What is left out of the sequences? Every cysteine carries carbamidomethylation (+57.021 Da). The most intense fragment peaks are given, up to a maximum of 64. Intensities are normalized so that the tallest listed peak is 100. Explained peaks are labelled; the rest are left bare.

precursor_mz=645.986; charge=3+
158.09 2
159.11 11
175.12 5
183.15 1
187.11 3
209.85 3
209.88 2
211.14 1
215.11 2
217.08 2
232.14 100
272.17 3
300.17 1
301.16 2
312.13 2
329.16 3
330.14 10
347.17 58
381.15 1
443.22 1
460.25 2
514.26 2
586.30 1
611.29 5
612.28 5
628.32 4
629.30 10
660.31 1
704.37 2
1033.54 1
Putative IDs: unknown
Precursor neutral mass: 1934.936 Da

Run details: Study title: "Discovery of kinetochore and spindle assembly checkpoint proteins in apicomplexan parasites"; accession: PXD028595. The sample was sourced from Plasmodium berghei anka. The study seeks kinetochore and spindle assembly checkpoint proteins in apicomplexan parasites, which lack most canonical kinetochore components. Tagged candidate proteins in Plasmodium berghei were immunoprecipitated and their interacting partners identified by LC-MS/MS, leading to nine new apicomplexan kinetochore proteins. Instrument used: Q Exactive HF.